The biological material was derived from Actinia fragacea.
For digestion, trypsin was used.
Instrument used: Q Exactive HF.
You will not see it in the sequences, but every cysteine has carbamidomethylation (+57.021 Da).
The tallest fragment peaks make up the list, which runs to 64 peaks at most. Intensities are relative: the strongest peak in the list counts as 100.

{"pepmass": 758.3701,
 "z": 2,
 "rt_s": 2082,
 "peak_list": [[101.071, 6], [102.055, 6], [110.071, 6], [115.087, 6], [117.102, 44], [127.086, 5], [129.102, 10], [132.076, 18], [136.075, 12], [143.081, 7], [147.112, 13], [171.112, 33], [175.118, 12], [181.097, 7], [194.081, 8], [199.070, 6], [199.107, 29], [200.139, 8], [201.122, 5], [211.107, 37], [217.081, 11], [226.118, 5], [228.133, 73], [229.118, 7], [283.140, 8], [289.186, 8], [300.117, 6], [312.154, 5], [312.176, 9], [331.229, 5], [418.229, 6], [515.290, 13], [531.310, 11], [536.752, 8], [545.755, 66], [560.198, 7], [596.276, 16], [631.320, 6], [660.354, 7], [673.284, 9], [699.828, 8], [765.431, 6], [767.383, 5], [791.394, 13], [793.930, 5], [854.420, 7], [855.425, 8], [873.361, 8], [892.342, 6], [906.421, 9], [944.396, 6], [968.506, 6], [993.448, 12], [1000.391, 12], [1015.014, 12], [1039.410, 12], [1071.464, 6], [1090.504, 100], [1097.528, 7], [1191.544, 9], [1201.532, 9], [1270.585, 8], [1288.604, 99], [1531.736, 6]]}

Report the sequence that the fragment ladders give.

For precursor m/z 758.3701 and charge 2+: neutral mass 1514.726 Da.

The y series is read from the C-terminus and starts from water plus a proton (19.018):
y1 147.112: +128.094 = K
y3 289.186: +142.074 = perhaps A + A
y4 418.229: +129.043 = E
y5 531.310: +113.081 = L/I
y6 660.354: +129.044 = E
y7 791.394: +131.040 = M
y8 906.421: +115.027 = D
y9 993.448: +87.027 = S
y10 1090.504: +97.056 = P
y11 1191.544: +101.040 = T
y12 1288.604: +97.060 = P
Intact peptide (MH+) less the final y ion: 227.13 = a gap that may be A + R, or L/I + N, or Q + V (this step gives no order)

Combined: [gap 227.13]PTPSDMELE[gap 142.074]K. These steps give only the mass of each gap. I and L are not distinguished.

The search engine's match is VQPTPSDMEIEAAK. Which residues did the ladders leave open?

- VQ: calculated 227.127, observed 227.13
- AA: calculated 142.074, observed 142.074
Its calculated mass is 1514.729 Da, and the precursor gives 1514.726.

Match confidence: almost certain
Fragment annotation: y1 = 147.11, y3 = 289.19, y4 = 418.23, y5 = 531.31, y6 = 660.35, y7 = 791.39, y8 = 906.42, y9 = 993.45, y10 = 1090.50, y10++ = 545.76, y11 = 1191.54, y11++ = 596.28, y12 = 1288.60, b2 = 228.13, y1-H2O = 129.10, y2-NH3 = 201.12, y10-H2O++ = 536.75, y12-H2O = 1270.59, y13-H2O++ = 699.83, b2-NH3 = 211.11, a2 = 200.14, internal-AA-CO = 115.09, internal-AA = 143.08, internal-PT-CO = 171.11, internal-PT-H2O = 181.10, internal-PT = 199.11, internal-QP = 226.12, internal-PSD = 300.12, internal-PSDME = 560.20, internal-PSDMEI = 673.28, imm(Q) = 101.07, imm(E) = 102.06